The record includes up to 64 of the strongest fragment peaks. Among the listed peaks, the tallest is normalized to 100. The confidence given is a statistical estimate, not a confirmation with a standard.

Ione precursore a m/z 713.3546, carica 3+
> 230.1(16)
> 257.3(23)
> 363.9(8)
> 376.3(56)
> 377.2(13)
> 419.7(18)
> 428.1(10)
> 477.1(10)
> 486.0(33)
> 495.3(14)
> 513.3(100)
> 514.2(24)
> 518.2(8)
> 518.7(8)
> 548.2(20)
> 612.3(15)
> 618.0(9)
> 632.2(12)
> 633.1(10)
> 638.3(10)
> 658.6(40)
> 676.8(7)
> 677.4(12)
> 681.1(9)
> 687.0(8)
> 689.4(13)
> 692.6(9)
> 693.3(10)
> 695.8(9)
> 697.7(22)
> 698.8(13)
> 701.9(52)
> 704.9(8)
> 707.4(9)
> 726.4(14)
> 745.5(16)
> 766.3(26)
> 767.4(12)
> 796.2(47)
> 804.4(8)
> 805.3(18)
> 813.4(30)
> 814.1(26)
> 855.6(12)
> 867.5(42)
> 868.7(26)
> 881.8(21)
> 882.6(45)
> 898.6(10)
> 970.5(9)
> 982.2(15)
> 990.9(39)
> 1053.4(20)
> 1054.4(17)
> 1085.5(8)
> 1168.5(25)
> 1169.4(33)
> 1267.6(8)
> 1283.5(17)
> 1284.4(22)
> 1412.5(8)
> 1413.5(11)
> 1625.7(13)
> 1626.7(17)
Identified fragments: y(1) = 376.3, y(2) = 513.3, y(2) 2+ = 257.3, y(3) = 612.3, y(4) = 726.4, y(4) 2+ = 363.9, y(5) = 855.6, y(6) = 970.5, y(6) 2+ = 486.0, y(7) = 1085.5, y(9) 2+ = 687.0, b(3) = 638.3, b(4) = 766.3, b(5) = 867.5, b(6) = 1053.4, b(7) = 1168.5, b(8) = 1283.5, b(9) = 1412.5, b(11) = 1625.7, b(11) 2+ = 813.4, b(12) 2+ = 881.8, y(2)-H2O = 495.3, b(6)-H2O 2+ = 518.2, b(11)-H2O 2+ = 804.4, y(1) isotope = 377.2, y(2) isotope = 514.2, b(4) isotope = 767.4
Potential peptides:
1) [+229.1629]-TFC[+57.0215]QTWDDENVHK[+229.1629]	99%
Mods: a TMT 6/10/11-plex tag on the N-terminus, carbamidomethylation on C3 and a TMT 6/10/11-plex tag on K13; Chemical formula: C88[13C]8H142N22[15N]2O29S; Precursor mass error: +5.4 ppm; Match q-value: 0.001; Precursor neutral mass: 2137.042 Da; Specificity: one end was not made by the enzyme

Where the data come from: The analysed material came from Escherichia coli. The study tests how a high-abundance recombinant protein (BSA) interferes with quantification of E. coli host cell proteins in TMT-multiplexed carrier-proteome experiments. It compares MS2 and MS3 (SPS with real-time search) acquisition methods and introduces an interference detection channel to flag co-isolation and co-fragmentation. Sample details: strain: DH5-alpha; material: cell lysate digest; medium: LB broth. The proteins were cleaved with trypsin. These are CID spectra acquired on Orbitrap Fusion. Expect fragment mass errors of up to 0.5 m/z.